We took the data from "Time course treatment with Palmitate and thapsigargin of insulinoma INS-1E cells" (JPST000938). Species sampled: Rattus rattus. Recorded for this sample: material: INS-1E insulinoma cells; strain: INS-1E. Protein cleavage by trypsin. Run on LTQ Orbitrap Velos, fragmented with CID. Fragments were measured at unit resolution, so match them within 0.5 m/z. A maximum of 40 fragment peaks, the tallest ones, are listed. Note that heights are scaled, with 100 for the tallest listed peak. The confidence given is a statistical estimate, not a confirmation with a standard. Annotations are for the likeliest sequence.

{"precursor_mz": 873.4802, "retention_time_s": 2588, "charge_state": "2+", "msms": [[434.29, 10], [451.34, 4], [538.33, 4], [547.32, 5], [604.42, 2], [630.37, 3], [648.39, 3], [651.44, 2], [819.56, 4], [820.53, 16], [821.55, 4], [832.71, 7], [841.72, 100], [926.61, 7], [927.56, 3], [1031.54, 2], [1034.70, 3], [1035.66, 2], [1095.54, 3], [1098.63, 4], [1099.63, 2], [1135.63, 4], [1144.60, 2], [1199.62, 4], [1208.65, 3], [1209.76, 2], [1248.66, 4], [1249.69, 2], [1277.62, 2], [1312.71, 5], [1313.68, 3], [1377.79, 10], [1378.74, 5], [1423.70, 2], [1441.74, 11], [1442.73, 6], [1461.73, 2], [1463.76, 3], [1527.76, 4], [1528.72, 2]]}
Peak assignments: y1 +K[+304.2054] at 451.34; y2 +S at 538.33; y3 +L at 651.44; y5 +M[+15.9949]Q at 926.61; y7 +GD at 1098.63; y8 +T at 1199.62; y9 +L at 1312.71; b1 +[+304.2054]-E at 434.29; b2 +L at 547.32; b3 +T at 648.39; b5 +GD at 820.53; b7 +M[+15.9949]Q at 1095.54; b8 +L at 1208.65; b3-H2O at 630.37; b9-H2O at 1277.62; b5 isotope at 821.55; y5 isotope at 927.56; y7 isotope at 1099.63; b8 isotope at 1209.76; y9 isotope at 1313.68
Match: [+304.2054]-ELTGDM[+15.9949]QLSK[+304.2054]
Confidence in the match: high
Modifications: an iTRAQ 8-plex tag on the N-terminus, oxidation on M6 and an iTRAQ 8-plex tag on K10 | Monoisotopic mass: 1744.9491 Da | Error: -1.8 ppm | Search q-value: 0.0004 | From protein: Activating signal cointegrator 1 complex subunit 3 (Ascc3, F1LPQ2) | Location: 564-573